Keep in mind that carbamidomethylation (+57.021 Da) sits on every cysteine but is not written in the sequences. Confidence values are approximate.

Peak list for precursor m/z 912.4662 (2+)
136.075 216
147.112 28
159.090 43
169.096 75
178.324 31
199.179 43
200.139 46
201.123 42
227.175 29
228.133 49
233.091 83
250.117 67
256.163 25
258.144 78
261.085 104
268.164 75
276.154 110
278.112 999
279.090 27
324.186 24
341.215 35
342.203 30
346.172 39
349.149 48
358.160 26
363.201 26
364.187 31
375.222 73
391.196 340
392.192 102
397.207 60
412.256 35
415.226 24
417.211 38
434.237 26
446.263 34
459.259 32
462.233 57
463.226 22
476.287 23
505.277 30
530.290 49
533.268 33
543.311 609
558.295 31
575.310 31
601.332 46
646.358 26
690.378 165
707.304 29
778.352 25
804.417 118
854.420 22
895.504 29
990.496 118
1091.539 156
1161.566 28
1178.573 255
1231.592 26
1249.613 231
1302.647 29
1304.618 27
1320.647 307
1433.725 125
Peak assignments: 147.112 = y1 +K, 276.154 = y2 +E, 375.222 = y3 +V, 446.263 = y4 +A, 543.311 = y5 +P, 690.378 = y6 +F, 804.417 = y7 +N, 990.496 = y8 +W, 1091.539 = y9 +T, 1178.573 = y10 +S, 1249.613 = y11 +A, 1320.647 = y12 +A, 1433.725 = y13 +I, 278.112 = b2 +YN, 391.196 = b3 +I, 575.310 = b5 +IA, 646.358 = b6 +A, 258.144 = y2-H2O, 1161.566 = y10-NH3, 1231.592 = y11-H2O, 1302.647 = y12-H2O, 261.085 = b2-NH3, 558.295 = b5-NH3, 250.117 = a2, 363.201 = a3, 169.096 = int(PA), 199.179 = int(II-CO), 200.139 = int(NI-CO), 227.175 = int(II), 228.133 = int(NI), 256.163 = int(IAA), 268.164 = int(PAV), 341.215 = int(NII), 397.207 = int(PAVE), 412.256 = int(NIIA), 136.075 = imm. Y, 159.090 = imm. W
Best match: YNIIAASTWNFPAVEK
Reliability: secure
Elemental formula: C86H126N20O24 | Calculated monoisotopic mass: 1822.9254 Da | Error: -4.1 ppm | Backbone bonds with an ion: 14 of 15 | Neutral mass: 1822.918 Da

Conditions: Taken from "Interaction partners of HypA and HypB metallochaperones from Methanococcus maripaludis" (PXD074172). Source species: Methanococcus maripaludis. Protease: trypsin. Which instrument? Orbitrap Fusion Lumos.